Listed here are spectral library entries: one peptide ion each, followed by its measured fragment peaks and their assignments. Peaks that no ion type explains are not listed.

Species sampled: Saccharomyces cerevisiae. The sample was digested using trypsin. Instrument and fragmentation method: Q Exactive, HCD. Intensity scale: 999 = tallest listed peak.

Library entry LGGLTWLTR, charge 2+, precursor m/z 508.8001
	74.060 <11> T immonium
	86.096 <999> L/I immonium
	143.117 <96> a2
	144.122 <12> a2 iso1
	159.090 <88> W immonium
	171.112 <162> b2
	175.118 <95> y1
	200.139 <19> a3
	228.132 <193> b3
	276.167 <67> y2
	329.179 <12> int. GGLT
	338.688 <15> y5++
	372.225 <11> y3-NH3
	389.245 <76> y3
	414.733 <13> y7-H2O++
	443.252 <18> y8-H2O++
	452.248 <124> y8++
	575.336 <159> y4
	676.375 <286> y5
	846.470 <116> y7
	885.496 <17> y8-H2O
	903.492 <272> y8
ID confidence: probable

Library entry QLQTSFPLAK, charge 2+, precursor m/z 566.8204
	84.045 <216> Q-NH3 immonium
	84.081 <211> K-NH3 immonium
	86.097 <999> L/I immonium
	101.071 <260> a1
	120.081 <264> F immonium
	129.102 <285> y1-H2O
	130.086 <189> y1-NH3
	147.112 <320> y1
	183.148 <81> int. PL-CO
	189.087 <58> int. TS
	200.139 <65> y2-H2O
	201.123 <160> y2-NH3
	207.112 <199> int. SF-CO
	211.143 <71> int. PL
	214.154 <246> a2
	218.150 <206> y2
	224.139 <137> b2-H2O
	225.122 <151> b2-NH3
	235.107 <68> int. SF
	242.149 <114> b2
	245.129 <61> int. FP
	282.180 <97> int. PLA
	353.179 <122> b3-NH3
	428.286 <387> y4
	557.814 <111> parent-H2O++
	575.356 <89> y5
	662.385 <145> y6
	687.344 <61> b6-H2O
	763.434 <185> y7
	874.468 <85> y8-NH3
	891.483 <66> y8
ID confidence: confident

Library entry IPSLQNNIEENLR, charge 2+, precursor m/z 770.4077
	157.097 <213> int. PS-CO
	167.081 <239> int. PS-H2O
	173.128 <190> int. SL-CO
	175.118 <428> y1
	183.149 <342> a2
	185.092 <498> int. PS
	201.122 <102> int. SL
	211.144 <263> b2
	228.135 <90> int. NI
	242.151 <69> int. LQ
	280.164 <429> b3-H2O
	288.203 <102> y2
	298.175 <484> b3
	402.244 <328> y3
	426.232 <325> int. PSLQ
	513.273 <65> y4-H2O
	539.323 <68> b5
	654.317 <66> int. PSLQNN
	660.328 <723> y5
	705.350 <331> y12-NH3++
	713.866 <870> y12++
	761.397 <75> parent-H2O++
	773.406 <246> y6
	887.449 <459> y7
	1001.501 <999> y8
	1112.529 <299> y9-NH3
	1129.555 <772> y9
	1234.613 <221> b11-H2O
	1242.628 <245> y10
	1329.672 <835> y11
ID confidence: confident

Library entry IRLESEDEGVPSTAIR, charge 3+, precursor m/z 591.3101
	129.102 <95> int. GV-CO
	157.097 <31> int. GV
	158.092 <77> y1-NH3
	167.081 <13> int. PS-H2O
	175.118 <103> y1
	185.091 <28> int. PS
	217.081 <18> int. ES
	245.076 <37> int. ED
	253.165 <32> b2-NH3
	270.193 <14> b2
	322.689 <274> y6++
	357.178 <33> int. PSTA
	359.238 <15> y3
	460.287 <61> y4
	512.319 <50> b4
	547.319 <205> y5
	599.352 <13> b5
	626.361 <46> y6-H2O
	627.348 <36> y6-NH3
	644.371 <999> y6
	728.393 <47> b6
	800.461 <18> y8
	825.406 <13> b7-H2O
	843.421 <163> b7
	972.453 <61> b8
	1001.488 <76> a9
	1029.482 <534> b9
	1100.554 <150> a10
	1128.554 <100> b10
ID confidence: confident